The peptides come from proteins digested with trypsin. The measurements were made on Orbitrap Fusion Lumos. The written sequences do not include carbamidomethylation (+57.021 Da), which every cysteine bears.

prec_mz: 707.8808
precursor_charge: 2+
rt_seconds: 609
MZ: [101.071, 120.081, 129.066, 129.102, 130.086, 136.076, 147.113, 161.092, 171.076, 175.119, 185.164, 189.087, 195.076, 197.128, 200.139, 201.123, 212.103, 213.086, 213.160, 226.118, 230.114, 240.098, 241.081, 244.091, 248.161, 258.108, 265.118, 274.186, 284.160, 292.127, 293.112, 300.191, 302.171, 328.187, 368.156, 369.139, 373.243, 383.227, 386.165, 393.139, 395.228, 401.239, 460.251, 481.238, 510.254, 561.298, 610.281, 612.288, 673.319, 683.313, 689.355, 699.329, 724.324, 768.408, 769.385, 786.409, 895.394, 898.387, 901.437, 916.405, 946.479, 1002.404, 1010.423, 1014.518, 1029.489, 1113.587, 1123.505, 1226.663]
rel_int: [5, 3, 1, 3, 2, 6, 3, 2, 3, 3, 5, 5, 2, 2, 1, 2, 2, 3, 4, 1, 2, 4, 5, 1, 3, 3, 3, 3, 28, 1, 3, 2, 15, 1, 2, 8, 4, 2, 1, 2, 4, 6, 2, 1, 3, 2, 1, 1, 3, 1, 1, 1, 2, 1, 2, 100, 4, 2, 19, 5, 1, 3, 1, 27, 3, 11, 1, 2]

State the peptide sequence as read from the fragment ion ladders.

The 2+ precursor at m/z 707.8808 corresponds to a neutral mass of 1413.747 Da.

y ions: C-terminus first, starting mass water plus a proton (19.018):
y1 175.119: +156.101 = R
y2 274.186: +99.067 = V
y(n) 460.251: +186.065 = a gap that could be W, or A + D, or E + G
y(n) 561.298: +101.047 = T
y(n) 689.355: +128.057 = Q
y(n) 786.409: +97.054 = P
y(n) 901.437: +115.028 = D
y(n) 1014.518: +113.081 = L/I
y(n) 1113.587: +99.069 = V
y(n) 1226.663: +113.076 = L/I
From the last y ion to the whole peptide (MH+): 188.09 = a gap that could be S + T

b series (read from the N-terminus; start 1.007, a proton):
b2 189.087: +188.080 = a gap that could be G + M, or S + T
b3 302.171: +113.084 = L/I
b4 401.239: +99.068 = V

Together the steps give (188.080 Da)LVLDPQT(186.065 Da)VR, with each open stretch written as its mass. L stands for leucine or isoleucine, which have the same mass.

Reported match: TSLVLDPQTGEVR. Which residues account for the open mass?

188.080 Da is TS, whose residues add up to 188.080.
186.065 Da is GE, whose residues add up to 186.064.
The whole peptide comes to 1413.746 Da, against 1413.747 measured.

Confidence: confident
Fragment annotation: immonium Q at 101.071 | a2 at 161.092 | b2-H2O at 171.076 | y1 at 175.119 | internal LV-CO at 185.164 | b2 at 189.087 | internal SL at 201.123 | internal QT-H2O at 212.103 | internal DP at 213.086 | internal LV at 213.160 | internal PQ at 226.118 | internal QT at 230.114 | y2 at 274.186 | b3-H2O at 284.160 | internal SLV at 300.191 | b3 at 302.171 | internal VLD at 328.187 | a4 at 373.243 | b4-H2O at 383.227 | b4 at 401.239 | y4 at 460.251 | y5 at 561.298 | y6 at 689.355 | y7-NH3 at 769.385 | y7 at 786.409 | y8 at 901.437 | y9 at 1014.518 | y10 at 1113.587 | y11 at 1226.663